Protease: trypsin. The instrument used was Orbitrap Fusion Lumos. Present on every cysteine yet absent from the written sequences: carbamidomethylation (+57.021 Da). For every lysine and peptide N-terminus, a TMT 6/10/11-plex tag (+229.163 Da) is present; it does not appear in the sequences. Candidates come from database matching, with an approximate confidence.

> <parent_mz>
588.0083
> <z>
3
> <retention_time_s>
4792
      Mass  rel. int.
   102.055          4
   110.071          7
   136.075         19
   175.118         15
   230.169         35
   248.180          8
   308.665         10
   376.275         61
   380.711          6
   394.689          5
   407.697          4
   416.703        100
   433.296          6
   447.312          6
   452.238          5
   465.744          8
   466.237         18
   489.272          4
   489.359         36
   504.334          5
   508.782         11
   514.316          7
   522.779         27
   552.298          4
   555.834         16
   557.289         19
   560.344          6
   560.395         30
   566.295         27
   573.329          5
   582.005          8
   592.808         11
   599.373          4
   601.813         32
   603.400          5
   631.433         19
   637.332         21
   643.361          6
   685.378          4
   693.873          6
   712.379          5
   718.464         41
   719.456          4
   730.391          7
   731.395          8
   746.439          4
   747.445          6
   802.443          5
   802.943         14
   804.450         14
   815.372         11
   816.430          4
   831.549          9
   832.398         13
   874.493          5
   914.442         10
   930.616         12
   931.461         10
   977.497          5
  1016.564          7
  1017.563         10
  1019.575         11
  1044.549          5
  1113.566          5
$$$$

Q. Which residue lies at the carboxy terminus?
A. Lysine, i.e. K.

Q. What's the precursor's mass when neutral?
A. It comes to 1761.003 Da, via (m/z − 1.00728) × 3.

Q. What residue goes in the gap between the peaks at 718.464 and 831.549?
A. Difference 113.085, in line with leucine or isoleucine (L/I) (residue mass 113.084).

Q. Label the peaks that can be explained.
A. 376.275 [y(1)+]; 489.359 [y(2)+]; 560.395 [y(3)+]; 631.433 [y(4)+]; 718.464 [y(5)+]; 831.549 [y(6)+]; 930.616 [y(7)+]; 308.665 [b(3)++]; 832.398 [b(5)+]; 416.703 [b(5)++]; 931.461 [b(6)+]; 466.237 [b(6)++]; 1044.549 [b(7)+]; 522.779 [b(7)++]; 566.295 [b(8)++]; 601.813 [b(9)++]; 637.332 [b(10)++]; 693.873 [b(11)++]; 514.316 [y(8)-H2O++]; 815.372 [b(5)-NH3+]; 407.697 [b(5)-H2O++]; 914.442 [b(6)-NH3+]; 1113.566 [b(8)-H2O+]; 557.289 [b(8)-H2O++]; 592.808 [b(9)-H2O++]; 582.005 [precursor-H2O+++]; 230.169 [intact tag]

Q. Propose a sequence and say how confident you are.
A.
#1 DRDTDVLSAALK (very strong)

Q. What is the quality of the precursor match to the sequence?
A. Compared with the calculated m/z (588.0085), the error amounts to -0.4 ppm.

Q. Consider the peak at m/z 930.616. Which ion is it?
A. Ion y(7)+ is the peak at m/z 930.616: the last 7 residues (VLSAALK), charge 1+.

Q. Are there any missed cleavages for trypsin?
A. 1 skipped, after R2.